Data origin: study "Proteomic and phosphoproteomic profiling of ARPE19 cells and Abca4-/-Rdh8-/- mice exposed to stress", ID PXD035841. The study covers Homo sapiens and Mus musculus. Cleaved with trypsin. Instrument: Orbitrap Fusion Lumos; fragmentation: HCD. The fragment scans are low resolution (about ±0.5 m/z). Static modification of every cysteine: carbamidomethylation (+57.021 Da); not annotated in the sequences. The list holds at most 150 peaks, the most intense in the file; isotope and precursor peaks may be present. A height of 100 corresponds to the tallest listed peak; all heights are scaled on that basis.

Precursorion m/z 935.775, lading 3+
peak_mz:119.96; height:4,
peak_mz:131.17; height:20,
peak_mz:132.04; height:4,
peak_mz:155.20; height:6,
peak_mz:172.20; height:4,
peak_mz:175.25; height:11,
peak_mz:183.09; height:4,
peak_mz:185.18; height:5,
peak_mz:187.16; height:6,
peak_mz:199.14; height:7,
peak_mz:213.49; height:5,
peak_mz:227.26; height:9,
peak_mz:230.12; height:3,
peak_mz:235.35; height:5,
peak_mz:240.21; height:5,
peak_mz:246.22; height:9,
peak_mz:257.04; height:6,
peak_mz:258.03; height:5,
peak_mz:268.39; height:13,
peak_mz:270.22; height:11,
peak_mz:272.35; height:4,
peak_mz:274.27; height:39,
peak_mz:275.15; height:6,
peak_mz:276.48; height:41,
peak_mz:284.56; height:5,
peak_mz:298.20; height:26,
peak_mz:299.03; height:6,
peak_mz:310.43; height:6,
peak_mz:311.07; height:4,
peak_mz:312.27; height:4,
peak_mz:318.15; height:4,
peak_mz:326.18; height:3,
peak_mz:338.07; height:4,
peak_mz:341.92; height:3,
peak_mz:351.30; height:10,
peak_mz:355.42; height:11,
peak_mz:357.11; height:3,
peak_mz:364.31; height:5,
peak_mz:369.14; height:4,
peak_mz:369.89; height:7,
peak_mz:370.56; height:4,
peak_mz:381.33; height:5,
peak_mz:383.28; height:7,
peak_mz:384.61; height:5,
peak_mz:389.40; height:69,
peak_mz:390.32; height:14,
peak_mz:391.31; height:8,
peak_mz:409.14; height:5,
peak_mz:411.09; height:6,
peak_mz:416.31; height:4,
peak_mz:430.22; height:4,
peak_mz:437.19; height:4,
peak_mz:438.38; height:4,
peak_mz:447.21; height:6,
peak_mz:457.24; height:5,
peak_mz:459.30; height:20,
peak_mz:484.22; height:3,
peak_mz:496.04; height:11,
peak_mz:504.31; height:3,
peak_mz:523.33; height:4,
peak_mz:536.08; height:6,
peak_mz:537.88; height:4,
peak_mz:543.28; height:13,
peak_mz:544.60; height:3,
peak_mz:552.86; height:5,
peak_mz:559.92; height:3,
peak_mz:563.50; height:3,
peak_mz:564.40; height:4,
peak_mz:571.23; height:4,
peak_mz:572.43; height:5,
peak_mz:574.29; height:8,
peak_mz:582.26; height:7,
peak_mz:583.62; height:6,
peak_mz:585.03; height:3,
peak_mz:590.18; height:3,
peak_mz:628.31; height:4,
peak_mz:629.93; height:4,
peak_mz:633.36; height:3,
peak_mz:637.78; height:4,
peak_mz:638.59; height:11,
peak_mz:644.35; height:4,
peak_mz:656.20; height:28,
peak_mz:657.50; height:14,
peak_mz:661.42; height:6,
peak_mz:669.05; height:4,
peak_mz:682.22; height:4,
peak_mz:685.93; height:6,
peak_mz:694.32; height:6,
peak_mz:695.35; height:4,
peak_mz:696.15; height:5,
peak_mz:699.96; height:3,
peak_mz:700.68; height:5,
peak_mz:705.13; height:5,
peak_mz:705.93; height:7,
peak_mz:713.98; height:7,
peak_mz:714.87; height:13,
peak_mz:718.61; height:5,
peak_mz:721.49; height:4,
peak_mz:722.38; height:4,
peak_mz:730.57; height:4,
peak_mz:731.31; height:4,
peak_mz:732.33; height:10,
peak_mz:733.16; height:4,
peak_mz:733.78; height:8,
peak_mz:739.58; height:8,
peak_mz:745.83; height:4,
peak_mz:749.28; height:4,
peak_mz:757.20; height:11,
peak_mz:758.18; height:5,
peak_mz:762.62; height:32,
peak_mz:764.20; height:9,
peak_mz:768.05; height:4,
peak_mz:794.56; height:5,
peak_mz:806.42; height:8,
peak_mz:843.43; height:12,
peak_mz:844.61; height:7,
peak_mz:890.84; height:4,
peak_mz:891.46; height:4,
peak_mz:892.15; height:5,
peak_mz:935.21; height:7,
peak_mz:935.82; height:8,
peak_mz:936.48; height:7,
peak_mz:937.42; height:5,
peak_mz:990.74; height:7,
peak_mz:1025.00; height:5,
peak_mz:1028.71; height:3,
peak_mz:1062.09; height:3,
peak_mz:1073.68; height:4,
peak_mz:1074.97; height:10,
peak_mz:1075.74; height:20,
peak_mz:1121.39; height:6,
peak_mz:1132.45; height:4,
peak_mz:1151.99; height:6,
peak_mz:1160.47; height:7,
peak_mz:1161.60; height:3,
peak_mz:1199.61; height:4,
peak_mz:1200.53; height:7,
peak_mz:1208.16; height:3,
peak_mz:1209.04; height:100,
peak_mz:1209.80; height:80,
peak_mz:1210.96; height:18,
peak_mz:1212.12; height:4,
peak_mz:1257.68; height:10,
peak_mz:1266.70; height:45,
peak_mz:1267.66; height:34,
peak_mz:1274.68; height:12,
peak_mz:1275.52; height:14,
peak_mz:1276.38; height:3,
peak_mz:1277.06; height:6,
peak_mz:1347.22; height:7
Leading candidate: ICDPGLTSFEPEALGN(deam)LVEGMDFHR
Est. probability: 45%
Could also be: ICDPGLTSFEPEALGNLVEGMDFHR as its M+1 isotope, 5%
Measured neutral mass: 2804.303 Da
Peak identities (first sequence):
  175.25 y(1)
  246.22 a(2)
  274.27 b(2)
  312.27 y(2)
  389.40 b(3)
  390.32 b(3) iso1
  459.30 y(3)
  496.04 y(8)^2
  543.28 b(5)
  574.29 y(4)
  638.59 y(11)^2
  656.20 b(6)
  757.20 b(14)-H2O^2 or b(7)
  762.62 y(6)
  891.46 y(7)
  1075.74 y(19)^2
  1209.04 y(22)^2
  1257.68 y(11)-H2O or y(23)-H2O^2
  1266.70 y(23)^2
  1275.52 y(11)
  1276.38 y(11) iso1